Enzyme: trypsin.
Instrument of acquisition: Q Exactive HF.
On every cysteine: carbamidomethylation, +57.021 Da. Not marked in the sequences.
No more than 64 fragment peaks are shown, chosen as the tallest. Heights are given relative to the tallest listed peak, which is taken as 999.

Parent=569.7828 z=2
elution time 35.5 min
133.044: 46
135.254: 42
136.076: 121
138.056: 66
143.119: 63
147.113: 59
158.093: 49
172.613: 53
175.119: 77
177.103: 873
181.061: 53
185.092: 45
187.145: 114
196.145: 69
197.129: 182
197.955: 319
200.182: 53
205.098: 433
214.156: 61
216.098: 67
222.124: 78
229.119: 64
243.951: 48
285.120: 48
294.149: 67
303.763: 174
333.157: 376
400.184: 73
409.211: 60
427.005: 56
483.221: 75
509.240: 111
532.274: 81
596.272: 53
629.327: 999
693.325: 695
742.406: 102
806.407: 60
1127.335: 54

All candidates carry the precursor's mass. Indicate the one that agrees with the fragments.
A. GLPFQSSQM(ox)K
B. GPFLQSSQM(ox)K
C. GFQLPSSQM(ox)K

GFQLPSSQM(ox)K, option C. b and y ions matched to peaks: 4 for A, 4 for B and 8 for C.

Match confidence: 0.99
Annotated peaks:
- 629.327: y6-CH4SO
- 177.103: a2
- 693.325: y6
- 205.098: b2
- 333.157: b3
- 509.240: y4
- 742.406: y7-CH4SO
- 532.274: y5-CH4SO
- 400.184: internal PSSQ
- 294.149: y2
- 216.098: internal SQ
- 806.407: y7
- 147.113: y1
- 596.272: y5
- 185.092: internal PS